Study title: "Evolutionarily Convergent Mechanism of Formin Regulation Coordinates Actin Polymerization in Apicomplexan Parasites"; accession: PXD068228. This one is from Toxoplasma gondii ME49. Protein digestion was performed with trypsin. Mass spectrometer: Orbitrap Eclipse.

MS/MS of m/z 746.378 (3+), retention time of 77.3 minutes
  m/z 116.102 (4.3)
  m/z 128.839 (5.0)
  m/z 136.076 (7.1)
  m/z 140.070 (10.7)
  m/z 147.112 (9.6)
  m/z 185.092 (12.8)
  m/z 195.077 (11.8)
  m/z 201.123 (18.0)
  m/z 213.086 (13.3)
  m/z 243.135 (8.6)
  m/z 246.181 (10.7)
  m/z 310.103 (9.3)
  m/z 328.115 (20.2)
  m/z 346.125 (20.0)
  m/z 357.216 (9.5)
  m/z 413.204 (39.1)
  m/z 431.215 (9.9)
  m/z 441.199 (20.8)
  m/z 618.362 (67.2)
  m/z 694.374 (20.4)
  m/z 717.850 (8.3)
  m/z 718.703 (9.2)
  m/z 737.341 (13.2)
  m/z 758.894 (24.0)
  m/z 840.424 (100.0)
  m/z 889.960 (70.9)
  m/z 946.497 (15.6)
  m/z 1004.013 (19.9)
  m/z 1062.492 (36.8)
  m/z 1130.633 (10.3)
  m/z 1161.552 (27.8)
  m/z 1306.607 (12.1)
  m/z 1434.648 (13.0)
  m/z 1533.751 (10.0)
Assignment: ETDIVYEQELQRDPFQVK
Assignment confidence: very strong, 99%
Could also be: n/a
Modified residues: none
Chemical formula: C99H153N25O34
From protein: XPA binding protein 2 family protein (TGME49_305240, A0A125YX83)
Location: 42-59
Identified fragments:
136.08  Imm-Y
147.11  y1
213.09  b2-18
243.14  int. EL
246.18  y2
328.12  b3-18
346.13  b3
357.22  y3-17
441.20  b4-18
618.36  y5
694.37  y11(2+)
758.89  y12(2+)
840.42  y13(2+)
889.96  y14(2+)
946.50  y15(2+)
1004.01  y16(2+)
1130.63  y9